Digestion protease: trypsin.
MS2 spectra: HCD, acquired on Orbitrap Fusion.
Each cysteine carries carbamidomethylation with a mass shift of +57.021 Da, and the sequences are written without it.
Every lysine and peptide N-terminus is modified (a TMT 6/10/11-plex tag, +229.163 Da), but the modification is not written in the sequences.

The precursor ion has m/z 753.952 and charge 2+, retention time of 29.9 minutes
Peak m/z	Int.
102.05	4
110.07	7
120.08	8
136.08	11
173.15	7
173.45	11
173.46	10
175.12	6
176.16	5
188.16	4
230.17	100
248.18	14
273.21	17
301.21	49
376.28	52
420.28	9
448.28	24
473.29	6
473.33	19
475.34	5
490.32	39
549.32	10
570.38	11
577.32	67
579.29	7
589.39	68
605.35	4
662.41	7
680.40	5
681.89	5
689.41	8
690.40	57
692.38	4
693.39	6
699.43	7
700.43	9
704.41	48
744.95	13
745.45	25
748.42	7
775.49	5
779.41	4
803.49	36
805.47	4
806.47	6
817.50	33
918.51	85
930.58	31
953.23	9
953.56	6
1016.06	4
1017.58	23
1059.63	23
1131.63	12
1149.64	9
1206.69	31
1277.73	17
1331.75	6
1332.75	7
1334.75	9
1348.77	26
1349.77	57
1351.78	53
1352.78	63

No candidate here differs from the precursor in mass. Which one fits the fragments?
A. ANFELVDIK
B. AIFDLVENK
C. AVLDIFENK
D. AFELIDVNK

Answer D: AFELIDVNK.

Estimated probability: 0.99
Matched peaks: 376.28 [y1 +K]; 490.32 [y2 +N]; 589.39 [y3 +V]; 704.41 [y4 +D]; 817.50 [y5 +I]; 930.58 [y6 +L]; 1059.63 [y7 +E]; 1206.69 [y8 +F]; 301.21 [b1 +A]; 448.28 [b2 +F]; 577.32 [b3 +E]; 690.40 [b4 +L]; 803.49 [b5 +I]; 918.51 [b6 +D]; 1017.58 [b7 +V]; 1131.63 [b8 +N]; 473.29 [y2-NH3]; 273.21 [a1]; 420.28 [a2]; 549.32 [a3]; 775.49 [a5]; 744.95 [parent-H2O 2+]; 102.05 [E immonium]; 120.08 [F immonium]; 230.17 [whole tag]